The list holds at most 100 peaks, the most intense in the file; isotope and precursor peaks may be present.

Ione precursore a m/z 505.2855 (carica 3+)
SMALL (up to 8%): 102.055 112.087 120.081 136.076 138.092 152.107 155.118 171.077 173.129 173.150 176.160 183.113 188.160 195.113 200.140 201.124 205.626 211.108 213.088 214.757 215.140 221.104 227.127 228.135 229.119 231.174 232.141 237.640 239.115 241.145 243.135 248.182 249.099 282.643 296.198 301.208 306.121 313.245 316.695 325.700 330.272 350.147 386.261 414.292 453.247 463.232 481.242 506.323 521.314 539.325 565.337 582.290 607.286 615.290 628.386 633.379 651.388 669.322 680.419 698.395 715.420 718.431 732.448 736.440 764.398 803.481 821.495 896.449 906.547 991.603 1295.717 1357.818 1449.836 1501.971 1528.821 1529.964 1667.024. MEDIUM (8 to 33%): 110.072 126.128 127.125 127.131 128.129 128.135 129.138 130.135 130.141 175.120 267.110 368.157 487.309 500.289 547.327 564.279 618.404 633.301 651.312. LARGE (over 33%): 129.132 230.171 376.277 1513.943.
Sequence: HETLTSLNLEK[TMT6plex] - 99%
Mods: a TMT 6/10/11-plex tag on K11 | Formula: C63[13C]4H113N16[15N]O22 | Monoisotopic mass: 1512.8351 Da | Backbone bonds with an ion: 8 of 10 | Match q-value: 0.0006 | Protein's organism: Homo sapiens | Measured neutral mass: 1512.835 Da
Peak identities: y(1) = 376.277, whole tag = 230.171, tag reporter = 129.132, tag reporter = 128.129, tag reporter = 127.131, b(2) = 267.110, tag reporter = 127.125, tag reporter = 126.128, tag reporter = 130.135, tag reporter = 129.138, immonium H = 110.072, tag reporter = 130.141, tag reporter = 128.135, b(6)-H2O = 651.312, y(2)-H2O = 487.309, b(3) = 368.157, y(3) = 618.404, b(5)-H2O = 564.279, y(4) = 732.448, b(4) = 481.242, a(2) = 239.115, b(6) = 669.322, b(2)-H2O = 249.099, y(8)-NH3²⁺ = 565.337, y(4)-NH3 = 715.420, b(3)-H2O = 350.147, b(4)-H2O = 463.232, b(7)-H2O = 764.398, immonium E = 102.055, whole tag M+1 = 231.174, b(5) = 582.290, b(5)-H2O²⁺ = 282.643, a(4) = 453.247, b(8) = 896.449

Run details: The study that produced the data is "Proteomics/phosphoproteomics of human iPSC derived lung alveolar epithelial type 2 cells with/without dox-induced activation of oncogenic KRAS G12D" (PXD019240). Sample source (organism): Homo sapiens. Experimental condition: strain: iPSC line with NKX2-1 GFP and SFTPC tdTomato reporters; material: iPSC-derived alveolar epithelial type 2 cells; genotype: doxycycline-inducible KRAS G12D in AAVS1; extract: whole proteome; tmt mix: doxycycline vs vehicle. Proteins were subjected to digestion with trypsin. Acquired on Q Exactive HF-X. These are deconvoluted peaks, so an ion of higher charge, the precursor included, can appear at its 1+ m/z.